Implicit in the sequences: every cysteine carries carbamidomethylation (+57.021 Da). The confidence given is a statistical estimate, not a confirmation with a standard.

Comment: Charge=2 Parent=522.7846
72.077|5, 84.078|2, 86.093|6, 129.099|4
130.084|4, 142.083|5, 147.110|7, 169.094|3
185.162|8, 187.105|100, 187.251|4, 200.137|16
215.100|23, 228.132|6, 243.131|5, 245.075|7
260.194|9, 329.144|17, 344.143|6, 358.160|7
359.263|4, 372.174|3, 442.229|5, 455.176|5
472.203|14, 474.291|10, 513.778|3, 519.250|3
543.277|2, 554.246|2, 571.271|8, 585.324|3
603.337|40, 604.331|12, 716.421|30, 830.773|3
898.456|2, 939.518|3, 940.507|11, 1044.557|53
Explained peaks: 187.105 is a2; 1044.557 is parent; 603.337 is y5; 716.421 is y6; 215.100 is b2; 329.144 is b3; 200.137 is int(NI-CO); 472.203 is int(NIED); 474.291 is y4; 260.194 is y2; 571.271 is b5; 358.160 is int(IED); 147.110 is y1; 245.075 is int(ED); 344.143 is int(EDV); 228.132 is int(NI); 442.229 is b4; 243.131 is int(IE); 359.263 is y3; 585.324 is y5-H2O; 513.778 is parent-H2O++; 898.456 is b8; 554.246 is b5-NH3; 543.277 is a5
Putative peptide: DVNIEDVIK (prob. 0.99)
Mods: none | Explained intensity: 83% | Bonds covered: 7 of 8 | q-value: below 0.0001 | Protein match: Large ribosomal subunit protein P1 (rpl12, A0A1N5SIB9) | Location: 47-55 | Taxon: Cuniculiplasma divulgatum | Observed mass: 1043.555 Da | Order taken from the database: D1-V2

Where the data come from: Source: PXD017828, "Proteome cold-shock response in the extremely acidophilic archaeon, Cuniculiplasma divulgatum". Sampled organism(s): Cuniculiplasma divulgatum. Experimental condition: strain: S5 (JCM 30642T); material: cells; medium: modified DSMZ medium 88. Enzymatic digestion was performed using trypsin.